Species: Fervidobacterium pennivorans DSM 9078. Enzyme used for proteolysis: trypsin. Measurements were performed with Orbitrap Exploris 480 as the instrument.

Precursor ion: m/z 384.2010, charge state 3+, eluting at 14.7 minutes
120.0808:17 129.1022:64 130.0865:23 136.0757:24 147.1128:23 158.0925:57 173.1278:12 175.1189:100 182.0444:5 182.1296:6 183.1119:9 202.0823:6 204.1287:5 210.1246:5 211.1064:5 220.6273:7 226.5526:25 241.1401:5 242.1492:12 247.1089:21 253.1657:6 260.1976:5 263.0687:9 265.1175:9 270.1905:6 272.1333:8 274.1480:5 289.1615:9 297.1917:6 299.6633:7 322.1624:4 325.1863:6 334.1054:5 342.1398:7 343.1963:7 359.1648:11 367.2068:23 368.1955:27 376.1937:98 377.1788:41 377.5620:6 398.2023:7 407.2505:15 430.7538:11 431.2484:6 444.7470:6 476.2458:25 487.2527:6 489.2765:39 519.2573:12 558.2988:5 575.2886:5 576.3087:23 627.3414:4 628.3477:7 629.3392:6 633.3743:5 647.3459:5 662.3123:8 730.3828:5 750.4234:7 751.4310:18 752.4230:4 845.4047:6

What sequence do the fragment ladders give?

The precursor ion at m/z 384.2010 carries charge 3+, so its neutral mass is 1149.581 Da.

y ions in order from the C-terminus, measured from water plus a proton (19.018):
y1 175.1189: +156.1011 = R
y2 289.1615: +114.0426 = N
y3 376.1937: +87.0322 = S
y4 489.2765: +113.0828 = L/I
y5 576.3087: +87.0322 = S
y6 647.3459: +71.0372 = A
Gap between the last y ion and the whole peptide (MH+): 503.24 = a gap, not read here

Stepping through the b ions from the N-terminus, beginning from a proton (1.007):
b 575.2886: +574.2813 = a gap, not read here
b 662.3123: +87.0237 = S

These singly charged ions give only part of the sequence: [503.24 Da]ASLSNR. Any L could be I.

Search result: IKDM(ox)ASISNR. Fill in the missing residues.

503.24 = IKDM(ox) (calculated 503.241)
The peptide's calculated mass is 1149.581 Da.

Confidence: 0.99
What each peak is: 175.1189 [y1]; 289.1615 [y2]; 376.1937 [y3]; 489.2765 [y4]; 576.3087 [y5]; 647.3459 [y6]; 519.2573 [y9^2]; 575.2886 [b5]; 662.3123 [b6]; 158.0925 [y1-NH3]; 272.1333 [y2-NH3]; 359.1648 [y3-NH3]; 558.2988 [y5-H2O]; 629.3392 [y6-H2O]; 730.3828 [y7-CH4SO]; 487.2527 [y9-CH4SO^2]; 845.4047 [b8-NH3]; 202.0823 [int SN]; 263.0687 [int DM(ox)]; 334.1054 [int DM(ox)A]